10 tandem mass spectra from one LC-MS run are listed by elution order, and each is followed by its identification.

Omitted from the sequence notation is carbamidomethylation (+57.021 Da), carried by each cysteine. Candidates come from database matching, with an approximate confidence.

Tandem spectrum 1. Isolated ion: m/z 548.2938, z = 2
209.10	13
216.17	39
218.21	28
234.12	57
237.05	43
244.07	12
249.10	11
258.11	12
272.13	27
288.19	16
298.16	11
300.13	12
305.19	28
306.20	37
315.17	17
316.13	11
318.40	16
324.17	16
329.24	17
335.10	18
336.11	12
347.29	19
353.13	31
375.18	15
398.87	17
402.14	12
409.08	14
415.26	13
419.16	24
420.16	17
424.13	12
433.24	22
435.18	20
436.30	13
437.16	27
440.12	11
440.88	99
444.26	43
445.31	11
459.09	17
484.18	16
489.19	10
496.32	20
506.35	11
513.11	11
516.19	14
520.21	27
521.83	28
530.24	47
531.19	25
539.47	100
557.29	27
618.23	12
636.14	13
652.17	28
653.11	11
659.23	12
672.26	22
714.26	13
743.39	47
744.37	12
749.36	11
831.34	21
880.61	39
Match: SQHADLPLSK
Chance of being right: 99%
Annotation:
| m/z | ion |
|---|---|
| 539.47 | precursor-H2O++ |
| 440.88 | y8++ |
| 234.12 | y2+ |
| 743.39 | y7+ |
| 444.26 | y4+ |
| 880.61 | y8+ |
| 216.17 | b2+ |
| 353.13 | b3+ |
| 652.17 | b6+ |
| 557.29 | y5+ |
| 672.26 | y6+ |
| 347.29 | y3+ |
| 335.10 | b3-H2O+ |
| 329.24 | y3-H2O+ |
| 424.13 | b4+ |
| 744.37 | y7+ isotope |
| 653.11 | b6+ isotope |
| 445.31 | y4+ isotope |
| 749.36 | b7+ |

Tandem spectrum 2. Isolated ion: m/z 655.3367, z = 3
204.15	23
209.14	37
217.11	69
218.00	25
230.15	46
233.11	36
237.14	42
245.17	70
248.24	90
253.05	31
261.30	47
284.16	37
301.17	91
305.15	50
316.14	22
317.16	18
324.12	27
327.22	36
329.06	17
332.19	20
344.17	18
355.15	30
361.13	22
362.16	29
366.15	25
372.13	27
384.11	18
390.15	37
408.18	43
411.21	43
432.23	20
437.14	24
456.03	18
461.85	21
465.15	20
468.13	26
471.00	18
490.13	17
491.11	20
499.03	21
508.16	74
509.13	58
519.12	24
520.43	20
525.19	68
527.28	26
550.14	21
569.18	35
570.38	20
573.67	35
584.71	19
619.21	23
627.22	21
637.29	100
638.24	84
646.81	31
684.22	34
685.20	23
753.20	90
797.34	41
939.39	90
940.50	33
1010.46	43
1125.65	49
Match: MDHDKLEANLLDHALTK
Chance of being right: 99%
Annotation:
| m/z | ion |
|---|---|
| 248.24 | y2+ |
| 797.34 | y7+ |
| 390.15 | b10+++ |
| 569.18 | y5+ |
| 684.22 | y6+ |
| 366.15 | b3-H2O+ or y10+++ |
| 361.13 | y3+ |
| 461.85 | b8-H2O++ |
| 627.22 | b5+ |
| 499.03 | b4+ |
| 432.23 | y4+ |
| 584.71 | b10++ |
| 344.17 | y3-NH3+ |
| 384.11 | b3+ |
| 456.03 | y8++ |
| 471.00 | b8++ |

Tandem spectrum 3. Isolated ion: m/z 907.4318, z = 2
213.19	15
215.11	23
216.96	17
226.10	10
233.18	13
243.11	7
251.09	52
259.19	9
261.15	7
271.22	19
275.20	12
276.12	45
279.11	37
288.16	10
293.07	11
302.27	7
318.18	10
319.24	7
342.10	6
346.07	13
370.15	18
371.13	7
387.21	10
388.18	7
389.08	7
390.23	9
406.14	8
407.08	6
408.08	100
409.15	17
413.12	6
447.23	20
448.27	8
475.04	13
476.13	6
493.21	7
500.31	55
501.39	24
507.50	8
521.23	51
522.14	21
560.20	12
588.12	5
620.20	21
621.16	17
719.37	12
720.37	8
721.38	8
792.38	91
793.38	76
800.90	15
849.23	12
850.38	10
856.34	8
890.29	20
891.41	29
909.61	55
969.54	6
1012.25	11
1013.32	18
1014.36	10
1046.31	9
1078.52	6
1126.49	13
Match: TISEEELYECLGDKK
Chance of being right: 90%
Annotation:
| m/z | ion |
|---|---|
| 215.11 | b2+ |
| 447.23 | y4+ |
| 560.20 | b5+ or y5+ |
| 849.23 | y7+ |
| 275.20 | y2+ |
| 1012.25 | y8+ |
| 390.23 | y3+ |
| 448.27 | y4+ isotope |
| 302.27 | b3+ |
| 413.12 | b4-H2O+ |

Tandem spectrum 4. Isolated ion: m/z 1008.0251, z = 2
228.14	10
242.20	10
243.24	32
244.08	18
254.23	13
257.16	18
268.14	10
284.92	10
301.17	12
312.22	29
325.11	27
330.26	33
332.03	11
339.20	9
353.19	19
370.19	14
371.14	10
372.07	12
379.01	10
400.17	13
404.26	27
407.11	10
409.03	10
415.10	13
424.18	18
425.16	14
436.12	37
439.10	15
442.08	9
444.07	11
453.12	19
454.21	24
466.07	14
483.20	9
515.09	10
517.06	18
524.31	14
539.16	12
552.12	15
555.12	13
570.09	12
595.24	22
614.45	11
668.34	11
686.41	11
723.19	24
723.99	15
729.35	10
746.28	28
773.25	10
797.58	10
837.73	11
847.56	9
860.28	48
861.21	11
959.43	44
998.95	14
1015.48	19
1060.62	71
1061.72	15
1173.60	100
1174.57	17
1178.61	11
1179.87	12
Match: LESINEGVLTVNGTAINDR
Chance of being right: 99%
Annotation:
| m/z | ion |
|---|---|
| 1173.60 | y11+ |
| 1060.62 | y10+ |
| 860.28 | y8+ |
| 959.43 | y9+ |
| 330.26 | b3+ |
| 243.24 | b2+ |
| 312.22 | b3-H2O+ |
| 746.28 | y7+ |
| 404.26 | y3+ |
| 517.06 | y4+ |
| 1174.57 | y11+ isotope |
| 1061.72 | y10+ isotope |
| 998.95 | precursor-H2O++ |
| 539.16 | b5-H2O+ |
| 861.21 | y8+ isotope |
| 668.34 | b6-H2O+ |
| 686.41 | b6+ |
| 729.35 | y7-NH3+ |

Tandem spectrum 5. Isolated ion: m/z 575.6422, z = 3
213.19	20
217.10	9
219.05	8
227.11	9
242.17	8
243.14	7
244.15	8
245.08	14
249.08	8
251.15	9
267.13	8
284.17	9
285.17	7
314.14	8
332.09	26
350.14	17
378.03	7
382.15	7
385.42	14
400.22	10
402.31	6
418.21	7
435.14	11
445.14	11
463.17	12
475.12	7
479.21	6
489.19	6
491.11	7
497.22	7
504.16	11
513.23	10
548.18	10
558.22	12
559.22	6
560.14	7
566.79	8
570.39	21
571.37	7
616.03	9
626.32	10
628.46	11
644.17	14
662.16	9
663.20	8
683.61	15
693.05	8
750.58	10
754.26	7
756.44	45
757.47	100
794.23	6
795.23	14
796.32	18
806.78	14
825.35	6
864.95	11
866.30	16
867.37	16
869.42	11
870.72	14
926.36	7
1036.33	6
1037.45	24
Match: LVFDDEHIWGIRPK
Chance of being right: 99%
Annotation:
| m/z | ion |
|---|---|
| 756.44 | y6+ |
| 332.09 | a3+ |
| 570.39 | y5+ |
| 213.19 | b2+ |
| 683.61 | y11++ |
| 806.78 | y13++ |
| 869.42 | y7+ |
| 504.16 | y8++ |
| 435.14 | y7++ |
| 400.22 | y3+ |
| 513.23 | y4+ |
| 626.32 | y10++ |
| 227.11 | y2-NH3+ |
| 244.15 | y2+ |
| 571.37 | y5+ isotope |
| 475.12 | b4+ |

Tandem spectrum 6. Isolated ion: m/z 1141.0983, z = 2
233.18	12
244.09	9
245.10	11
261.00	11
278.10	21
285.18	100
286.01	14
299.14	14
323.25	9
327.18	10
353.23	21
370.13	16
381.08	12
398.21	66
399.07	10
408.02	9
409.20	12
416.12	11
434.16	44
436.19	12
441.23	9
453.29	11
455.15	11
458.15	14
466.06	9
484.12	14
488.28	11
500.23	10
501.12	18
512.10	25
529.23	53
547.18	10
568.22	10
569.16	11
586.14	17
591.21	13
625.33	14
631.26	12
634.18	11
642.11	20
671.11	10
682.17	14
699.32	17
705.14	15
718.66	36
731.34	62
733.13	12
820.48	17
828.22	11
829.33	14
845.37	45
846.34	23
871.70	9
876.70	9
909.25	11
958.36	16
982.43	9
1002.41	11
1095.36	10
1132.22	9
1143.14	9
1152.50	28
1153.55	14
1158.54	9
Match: ANVLMIGFPGEGHINPSIGVMK
Chance of being right: 99%
Annotation:
| m/z | ion |
|---|---|
| 285.18 | b3+ |
| 398.21 | b4+ |
| 731.34 | y7+ |
| 529.23 | b5+ |
| 845.37 | y8+ |
| 434.16 | y4+ |
| 718.66 | y14++ or b14++ |
| 1152.50 | y11+ |
| 512.10 | b5-NH3+ |
| 846.34 | b8+ |
| 278.10 | y2+ |
| 501.12 | a5+ |
| 699.32 | b7+ |
| 820.48 | y16++ |
| 370.13 | a4+ |
| 958.36 | y9+ |
| 829.33 | b8-NH3+ |
| 625.33 | b6-NH3+ |
| 1153.55 | y11+ isotope |
| 381.08 | b4-NH3+ |
| 634.18 | y6+ |
| 416.12 | y4-H2O+ |
| 547.18 | y5+ |
| 399.07 | b4+ isotope |
| 1132.22 | precursor-H2O++ |
| 1158.54 | a12+ |
| 982.43 | b10-H2O+ |

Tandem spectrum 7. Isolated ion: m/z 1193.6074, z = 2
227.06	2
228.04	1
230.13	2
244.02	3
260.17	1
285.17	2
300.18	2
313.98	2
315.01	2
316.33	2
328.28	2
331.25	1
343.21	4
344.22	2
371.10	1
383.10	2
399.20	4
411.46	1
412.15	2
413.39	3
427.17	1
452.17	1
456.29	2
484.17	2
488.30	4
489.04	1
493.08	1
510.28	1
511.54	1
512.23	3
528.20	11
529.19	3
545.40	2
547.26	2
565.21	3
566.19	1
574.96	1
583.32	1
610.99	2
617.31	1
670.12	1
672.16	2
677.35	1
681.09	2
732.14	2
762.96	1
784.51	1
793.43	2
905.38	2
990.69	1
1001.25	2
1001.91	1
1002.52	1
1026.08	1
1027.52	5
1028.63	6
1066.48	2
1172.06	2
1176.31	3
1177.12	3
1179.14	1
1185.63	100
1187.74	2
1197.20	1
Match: QRQDAWSEENDLLLAETVLR
Chance of being right: 90%
Annotation:
| m/z | ion |
|---|---|
| 528.20 | b4+ |
| 1027.52 | y9+ |
| 488.30 | y4+ |
| 529.19 | b4+ isotope |
| 413.39 | b3+ |
| 285.17 | b2+ |

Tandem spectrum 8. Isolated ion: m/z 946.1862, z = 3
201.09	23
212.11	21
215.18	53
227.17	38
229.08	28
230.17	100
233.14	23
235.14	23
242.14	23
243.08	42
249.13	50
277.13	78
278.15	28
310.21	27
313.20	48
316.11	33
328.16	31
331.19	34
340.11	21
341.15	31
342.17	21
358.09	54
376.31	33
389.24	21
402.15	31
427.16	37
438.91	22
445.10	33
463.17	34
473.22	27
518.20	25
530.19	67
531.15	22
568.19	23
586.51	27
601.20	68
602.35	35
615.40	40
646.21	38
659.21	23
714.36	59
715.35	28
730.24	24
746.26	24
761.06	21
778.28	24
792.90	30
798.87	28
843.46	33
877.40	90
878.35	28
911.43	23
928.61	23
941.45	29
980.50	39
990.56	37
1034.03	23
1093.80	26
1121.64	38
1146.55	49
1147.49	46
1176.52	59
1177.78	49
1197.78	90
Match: LYVLDPHLAVQPSGVAGELYIAGAGVAR
Chance of being right: 90%
Annotation:
| m/z | ion |
|---|---|
| 877.40 | y9+ |
| 277.13 | b2+ |
| 601.20 | y7+ |
| 530.19 | y6+ |
| 714.36 | y8+ |
| 1176.52 | y12+ |
| 249.13 | a2+ |
| 980.50 | b19++ |
| 1121.64 | b10+ |
| 990.56 | y10+ |
| 602.35 | y7+ isotope |
| 402.15 | y4+ |
| 715.35 | y8+ isotope |
| 878.35 | y9+ isotope |
| 229.08 | y2-NH3+ |
| 473.22 | y5+ |
| 746.26 | y16++ or b14++ |
| 531.15 | y6+ isotope |

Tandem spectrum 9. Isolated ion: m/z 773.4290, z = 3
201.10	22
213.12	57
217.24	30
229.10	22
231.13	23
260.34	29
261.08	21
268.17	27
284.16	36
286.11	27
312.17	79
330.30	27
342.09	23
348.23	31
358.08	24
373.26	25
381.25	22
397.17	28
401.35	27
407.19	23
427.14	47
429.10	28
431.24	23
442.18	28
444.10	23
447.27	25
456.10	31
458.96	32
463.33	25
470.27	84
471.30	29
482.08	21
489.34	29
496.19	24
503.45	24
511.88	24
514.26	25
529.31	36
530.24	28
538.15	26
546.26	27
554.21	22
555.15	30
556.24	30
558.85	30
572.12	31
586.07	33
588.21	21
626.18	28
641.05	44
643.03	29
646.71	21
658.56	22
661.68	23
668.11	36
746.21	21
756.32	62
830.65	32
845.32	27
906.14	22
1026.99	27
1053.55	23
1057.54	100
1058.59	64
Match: FSIFVPDVDQLPDVLYPLLK
Chance of being right: 90%
Annotation:
| m/z | ion |
|---|---|
| 1057.54 | y9+ |
| 470.27 | y4+ |
| 1058.59 | y9+ isotope |
| 529.31 | y9++ |
| 586.07 | y10++ |
| 348.23 | b3+ |
| 260.34 | y2+ |
| 471.30 | y4+ isotope |
| 373.26 | y3+ |

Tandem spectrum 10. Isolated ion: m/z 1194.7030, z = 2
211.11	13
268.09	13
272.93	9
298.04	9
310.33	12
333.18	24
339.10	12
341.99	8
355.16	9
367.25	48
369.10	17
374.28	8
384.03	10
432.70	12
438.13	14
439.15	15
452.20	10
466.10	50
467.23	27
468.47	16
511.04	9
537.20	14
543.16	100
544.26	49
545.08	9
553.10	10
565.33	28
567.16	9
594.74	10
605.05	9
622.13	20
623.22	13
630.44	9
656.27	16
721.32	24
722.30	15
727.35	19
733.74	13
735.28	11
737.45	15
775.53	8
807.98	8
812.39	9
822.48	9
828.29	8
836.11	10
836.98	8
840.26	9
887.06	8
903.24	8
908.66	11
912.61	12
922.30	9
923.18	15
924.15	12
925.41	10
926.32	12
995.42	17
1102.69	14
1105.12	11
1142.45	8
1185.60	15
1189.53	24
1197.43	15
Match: VPLGVVGVISPWNFPVAIPIWK
Chance of being right: 99%
Annotation:
| m/z | ion |
|---|---|
| 543.16 | y4+ |
| 466.10 | b5+ |
| 544.26 | y4+ isotope |
| 367.25 | b4+ |
| 565.33 | b6+ |
| 333.18 | y2+ |
| 721.32 | b8+ |
| 622.13 | b7+ |
| 727.35 | y6+ |
| 656.27 | y5+ |
| 1185.60 | precursor-H2O++ |
| 537.20 | a6+ |
| 438.13 | a5+ |
| 339.10 | a4+ |
| 912.61 | y16++ |

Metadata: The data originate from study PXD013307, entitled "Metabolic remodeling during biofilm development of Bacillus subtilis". Sample species: Bacillus subtilis subsp. subtilis NCIB 3610 = ATCC 6051 = DSM 10. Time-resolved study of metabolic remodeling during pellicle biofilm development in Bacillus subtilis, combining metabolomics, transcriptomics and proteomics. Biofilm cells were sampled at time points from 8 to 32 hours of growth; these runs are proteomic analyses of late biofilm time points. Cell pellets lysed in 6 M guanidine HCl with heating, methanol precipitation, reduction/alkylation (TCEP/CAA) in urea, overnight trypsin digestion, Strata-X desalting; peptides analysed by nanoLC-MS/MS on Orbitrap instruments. The protease here was trypsin. Fragmentation was done with HCD. Fragment m/z values are accurate only to about 0.5.